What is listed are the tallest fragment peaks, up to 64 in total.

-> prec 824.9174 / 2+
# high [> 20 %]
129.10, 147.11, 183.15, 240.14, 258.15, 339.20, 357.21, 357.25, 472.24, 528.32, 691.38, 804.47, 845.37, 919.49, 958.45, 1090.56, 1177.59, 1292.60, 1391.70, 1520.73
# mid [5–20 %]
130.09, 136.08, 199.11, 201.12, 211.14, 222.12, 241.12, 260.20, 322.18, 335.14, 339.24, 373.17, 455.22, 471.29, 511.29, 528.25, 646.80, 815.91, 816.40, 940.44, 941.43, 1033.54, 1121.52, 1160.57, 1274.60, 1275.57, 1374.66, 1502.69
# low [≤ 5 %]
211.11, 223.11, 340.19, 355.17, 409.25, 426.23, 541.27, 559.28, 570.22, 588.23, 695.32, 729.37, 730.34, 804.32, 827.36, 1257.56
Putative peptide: KEVDSGNDIYGNPIK (firm)
Chemical formula: C71H113N19O26 | Calculated mass: 1647.8104 Da | Cleavages seen: 14 of 14 | Source protein: Metalloproteinase inhibitor 2 (TIMP2, P16035) | Location: 53-67 | Organism: Homo sapiens
What each peak is:
- y_3, 357.25
- y_1-H2O, 129.10
- y_11, 1177.59
- y_6, 691.38
- b_2-H2O, 240.14
- y_5, 528.32
- internal PI-CO, 183.15
- y_13, 1391.70
- y_7, 804.47
- y_10, 1090.56
- b_9, 958.45
- b_4, 472.24
- y_1, 147.11
- y_14, 1520.73
- b_3, 357.21
- b_8, 845.37
- b_3-H2O, 339.20
- y_8, 919.49
- b_2, 258.15
- immonium Y, 136.08
- y_1-NH3, 130.09
- b_2-NH3, 241.12
- precursor-NH3++, 816.40
- y_9, 1033.54
- b_10, 1121.52
- internal YGN, 335.14
- internal PI, 211.14
- y_12-H2O, 1274.60
- b_12++, 646.80
- y_4, 471.29
- y_3-H2O, 339.24
- y_2, 260.20
- b_4-NH3, 455.22
- y_5-NH3, 511.29
- b_9-H2O, 940.44
- precursor-H2O++, 815.91
- b_9-NH3, 941.43
- y_13-NH3, 1374.66
- y_11-NH3, 1160.57
- b_5-H2O, 541.27
- b_3-NH3, 340.19
- b_8-H2O, 827.36
- b_5, 559.28
- b_13++, 695.32
- b_7, 730.34

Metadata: The sample is from Homo sapiens. Fragmentation | HCD.